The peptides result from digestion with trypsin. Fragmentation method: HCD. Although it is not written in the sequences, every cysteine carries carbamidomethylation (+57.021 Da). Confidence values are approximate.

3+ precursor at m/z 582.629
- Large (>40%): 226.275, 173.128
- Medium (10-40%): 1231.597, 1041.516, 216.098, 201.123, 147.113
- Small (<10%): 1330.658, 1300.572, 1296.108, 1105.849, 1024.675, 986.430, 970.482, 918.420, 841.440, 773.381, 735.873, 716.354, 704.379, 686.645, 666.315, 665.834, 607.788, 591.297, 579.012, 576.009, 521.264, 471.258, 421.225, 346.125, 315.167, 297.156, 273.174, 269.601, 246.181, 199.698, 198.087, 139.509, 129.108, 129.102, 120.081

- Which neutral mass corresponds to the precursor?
  1744.865 Da, which is the difference m/z − 1.00728 multiplied by 3.

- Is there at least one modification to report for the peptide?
  Yes, it carries oxidation to kynurenine on W6.

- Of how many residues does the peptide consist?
  It has 15 residues.

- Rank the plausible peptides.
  {"SLNTVW[Trp->Kynurenin]AEHLSEEVK": 0.90}

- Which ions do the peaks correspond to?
  129.102: y1-H2O, 147.113: y1, 173.128: a2, 198.087: internal NT-H2O, 201.123: b2, 216.098: internal NT, 246.181: y2, 297.156: b3-H2O, 315.167: b3, 346.125: internal SEE, 421.225: y7++, 521.264: y9++, 591.297: y5, 607.788: y10-NH3++, 665.834: y11++, 704.379: y6, 716.354: y12++, 773.381: y13++, 841.440: y7, 970.482: y8, 1041.516: y9, 1231.597: y10, 1330.658: y11

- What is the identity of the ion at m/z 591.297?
  The ion y5 gives the peak at m/z 591.297; it corresponds to the last 5 residues (SEEVK), charge 1+.

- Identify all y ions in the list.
  y1, y2, y5, y6, y7, y8, y9, y10, y11, y12 and y13.